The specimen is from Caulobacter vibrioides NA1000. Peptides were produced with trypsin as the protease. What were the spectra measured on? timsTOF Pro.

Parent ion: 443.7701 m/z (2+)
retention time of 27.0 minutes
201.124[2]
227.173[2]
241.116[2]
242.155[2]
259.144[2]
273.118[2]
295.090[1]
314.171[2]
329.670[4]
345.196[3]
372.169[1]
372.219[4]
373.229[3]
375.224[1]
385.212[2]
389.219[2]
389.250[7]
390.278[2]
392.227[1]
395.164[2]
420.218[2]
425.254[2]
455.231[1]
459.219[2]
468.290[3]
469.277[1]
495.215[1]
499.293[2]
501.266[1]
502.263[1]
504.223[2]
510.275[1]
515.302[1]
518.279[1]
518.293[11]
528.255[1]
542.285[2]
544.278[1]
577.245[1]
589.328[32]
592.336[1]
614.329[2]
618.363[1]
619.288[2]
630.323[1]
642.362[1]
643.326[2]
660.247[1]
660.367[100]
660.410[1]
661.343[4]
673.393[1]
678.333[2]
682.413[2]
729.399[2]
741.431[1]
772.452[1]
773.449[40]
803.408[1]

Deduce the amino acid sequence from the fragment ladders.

Given a precursor m/z of 443.7701 and a charge of 2+, the neutral mass equals 885.526 Da.

y ions read from the C-terminal end; the starting point is water plus a proton (19.018):
y? 389.250: +370.232 = a gap, left open
y? 518.293: +129.043 = E
y? 589.328: +71.035 = A
y? 660.367: +71.039 = A
y? 773.449: +113.082 = L/I
How far from the last y ion to MH+? 113.08 = L/I

Sequence with mass gaps: LLAAE[370.232 Da]. Any L could be I.

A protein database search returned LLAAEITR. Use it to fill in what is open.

ITR accounts for the 370.232 gap (calc. 370.233).
Peptide mass: 885.528 Da (calculated).

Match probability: 99%
Annotated peaks: b2 227.173 | y2-NH3 259.144 | int AEI 314.171 | y3-NH3 372.219 | y3 389.250 | y4-NH3 501.266 | y4 518.293 | y5 589.328 | y6-H2O 642.362 | y6 660.367 | y7 773.449